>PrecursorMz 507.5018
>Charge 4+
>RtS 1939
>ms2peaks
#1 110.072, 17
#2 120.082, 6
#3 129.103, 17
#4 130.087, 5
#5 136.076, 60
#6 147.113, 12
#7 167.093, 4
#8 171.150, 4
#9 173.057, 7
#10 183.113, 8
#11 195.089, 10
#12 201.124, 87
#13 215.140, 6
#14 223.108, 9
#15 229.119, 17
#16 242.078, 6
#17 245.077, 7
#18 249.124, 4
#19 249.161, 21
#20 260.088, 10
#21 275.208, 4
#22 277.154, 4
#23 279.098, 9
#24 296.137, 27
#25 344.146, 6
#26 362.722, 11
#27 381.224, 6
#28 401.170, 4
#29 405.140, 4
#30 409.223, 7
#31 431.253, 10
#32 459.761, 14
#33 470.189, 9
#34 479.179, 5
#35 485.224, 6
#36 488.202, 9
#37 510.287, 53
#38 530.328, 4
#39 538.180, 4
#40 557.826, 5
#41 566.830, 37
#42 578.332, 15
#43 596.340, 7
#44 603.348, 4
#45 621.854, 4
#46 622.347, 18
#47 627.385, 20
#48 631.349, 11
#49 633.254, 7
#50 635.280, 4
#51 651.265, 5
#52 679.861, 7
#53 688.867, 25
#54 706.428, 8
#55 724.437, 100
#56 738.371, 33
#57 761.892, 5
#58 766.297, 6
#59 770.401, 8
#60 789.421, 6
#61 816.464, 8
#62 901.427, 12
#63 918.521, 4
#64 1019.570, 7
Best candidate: DLDGSYDQ[Deamidated]LTGHPPGPTKK
Probability: 0.95
Modifications: deamidation on Q8; Molecular formula: C88H135N23O32; Measured neutral mass: 2025.978 Da; Residues whose order the peaks leave open: D1-L2, G15-T17
Peak assignments:
110.072 → immonium H
129.103 → y1-H2O+
130.087 → y1-NH3+
136.076 → immonium Y
147.113 → y1+
167.093 → internal GH-CO
173.057 → internal DG
195.089 → internal GH
201.124 → a2+
215.140 → internal LT
229.119 → b2+
242.078 → internal DGS-H2O
245.077 → internal DQ[Deamidated]
260.088 → internal DGS
275.208 → y2+
279.098 → internal YD
296.137 → internal TGH
344.146 → b3+
362.722 → y7++
401.170 → b4+
409.223 → internal LTGH
431.253 → y8++
459.761 → y9++
470.189 → b5-H2O+
488.202 → b5+
510.287 → y10++
530.328 → y5+
557.826 → y11-H2O++
566.830 → y11++
578.332 → internal PPGPTK
622.347 → y12-H2O++
627.385 → y6+
631.349 → y12++
633.254 → b6-H2O+
651.265 → b6+
679.861 → y13-H2O++
688.867 → y13++
706.428 → y7-H2O+
724.437 → y7+
761.892 → y14-NH3++
766.297 → b7+
770.401 → y14++
918.521 → y9+
1019.570 → y10+

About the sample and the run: The sample was obtained from Homo sapiens. Protein digestion was performed with trypsin. The technique used to fragment the peptides was HCD.